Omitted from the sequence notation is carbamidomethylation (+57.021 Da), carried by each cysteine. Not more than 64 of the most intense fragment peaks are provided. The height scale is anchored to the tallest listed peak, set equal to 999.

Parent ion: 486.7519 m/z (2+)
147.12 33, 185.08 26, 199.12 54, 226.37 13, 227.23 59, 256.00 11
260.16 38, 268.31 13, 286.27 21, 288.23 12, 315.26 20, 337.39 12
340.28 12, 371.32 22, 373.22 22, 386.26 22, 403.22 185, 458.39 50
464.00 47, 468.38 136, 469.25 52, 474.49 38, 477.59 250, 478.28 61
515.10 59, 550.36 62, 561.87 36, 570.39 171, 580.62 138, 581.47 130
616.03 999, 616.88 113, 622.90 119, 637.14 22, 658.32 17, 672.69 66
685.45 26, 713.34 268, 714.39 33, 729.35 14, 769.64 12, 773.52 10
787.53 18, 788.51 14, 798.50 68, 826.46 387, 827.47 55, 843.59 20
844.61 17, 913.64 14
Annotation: 147.12 is y1; 570.39 is y4; 685.45 is y5; 288.23 is b2; 403.22 is b3; 550.36 is b4; 713.34 is b5; 826.46 is b6; 386.26 is b3-NH3; 477.59 is precursor-H2O++; 714.39 is b5 iso1; 827.47 is b6 iso1
Likeliest peptide: RMDFYIK
Probability: 98%
PTMs: none
Chemical formula: C45H69N11O11S
Mass error: -0.6 ppm
Share of listed intensity explained: 37%
Bonds covered: 5 of 6
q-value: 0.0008
Observed mass: 971.489 Da
Order taken from the database: R1-M2

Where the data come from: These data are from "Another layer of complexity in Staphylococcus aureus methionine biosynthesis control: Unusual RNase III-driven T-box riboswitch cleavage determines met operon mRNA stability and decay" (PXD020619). Source species: Staphylococcus aureus subsp. aureus str. Newman. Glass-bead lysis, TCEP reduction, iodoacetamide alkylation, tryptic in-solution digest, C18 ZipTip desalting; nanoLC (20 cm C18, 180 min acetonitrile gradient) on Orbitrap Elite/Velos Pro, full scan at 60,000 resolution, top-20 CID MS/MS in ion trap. Recorded for this sample: strain: Newman; material: cells; medium: chemically defined medium without methionine; treatment: methionine addition after methionine deprivation; dose: 10 mM methionine. Proteins were subjected to digestion with trypsin. Fragment masses are of low resolution, good to about 0.5 m/z.